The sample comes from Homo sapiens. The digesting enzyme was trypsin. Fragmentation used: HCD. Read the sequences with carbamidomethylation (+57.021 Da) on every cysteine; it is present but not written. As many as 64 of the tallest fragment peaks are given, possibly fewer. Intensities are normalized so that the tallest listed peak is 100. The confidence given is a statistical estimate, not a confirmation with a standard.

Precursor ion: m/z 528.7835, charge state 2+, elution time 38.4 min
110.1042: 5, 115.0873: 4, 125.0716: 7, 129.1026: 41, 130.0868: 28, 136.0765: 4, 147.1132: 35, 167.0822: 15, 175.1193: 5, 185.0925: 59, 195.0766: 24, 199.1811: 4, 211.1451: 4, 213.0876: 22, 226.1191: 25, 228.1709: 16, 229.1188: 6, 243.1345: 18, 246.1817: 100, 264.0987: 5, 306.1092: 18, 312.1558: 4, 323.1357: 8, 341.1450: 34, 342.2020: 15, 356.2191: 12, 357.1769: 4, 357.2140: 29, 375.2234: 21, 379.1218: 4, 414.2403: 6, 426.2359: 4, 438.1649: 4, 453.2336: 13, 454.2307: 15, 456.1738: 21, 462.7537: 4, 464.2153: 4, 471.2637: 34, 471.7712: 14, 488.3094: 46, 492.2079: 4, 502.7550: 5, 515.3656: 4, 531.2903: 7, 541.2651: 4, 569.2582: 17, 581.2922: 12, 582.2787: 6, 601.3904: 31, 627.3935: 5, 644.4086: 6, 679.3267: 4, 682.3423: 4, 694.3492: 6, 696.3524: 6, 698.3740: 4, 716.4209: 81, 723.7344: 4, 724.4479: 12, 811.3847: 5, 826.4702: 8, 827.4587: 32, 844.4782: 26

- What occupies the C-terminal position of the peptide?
  K, that is, lysine.

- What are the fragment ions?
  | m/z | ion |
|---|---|
| 129.1026 | y1-H2O |
| 130.0868 | y1-NH3 |
| 147.1132 | y1 |
| 185.0925 | a2 |
| 195.0766 | b2-H2O |
| 213.0876 | b2 |
| 226.1191 | internal-PQ |
| 228.1709 | y2-H2O |
| 229.1188 | internal-DI |
| 243.1345 | internal-LE |
| 246.1817 | y2 |
| 323.1357 | b3-H2O |
| 341.1450 | b3 |
| 342.2020 | internal-DIL |
| 356.2191 | internal-ILE |
| 357.1769 | internal-QDI |
| 357.2140 | y3-H2O |
| 375.2234 | y3 |
| 438.1649 | b4-H2O |
| 454.2307 | internal-PQDI |
| 456.1738 | b4 |
| 462.7537 | y8-NH3++ |
| 488.3094 | y4 |
| 541.2651 | a5 |
| 569.2582 | b5 |
| 601.3904 | y5 |
| 682.3423 | b6 |
| 716.4209 | y6 |
| 811.3847 | b7 |
| 826.4702 | y7-H2O |
| 827.4587 | y7-NH3 |
| 844.4782 | y7 |

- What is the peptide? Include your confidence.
  DPQDILEVK
Confidence in the match: firm
Other contenders: nothing close

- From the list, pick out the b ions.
  b2, b3, b4, b5, b6 and b7.

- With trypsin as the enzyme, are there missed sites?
  None present.

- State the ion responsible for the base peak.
  That's y2 at m/z 246.1817, in other words the last 2 residues (VK), charge 1+.

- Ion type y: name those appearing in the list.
  y1, y2, y3, y4, y5, y6 and y7.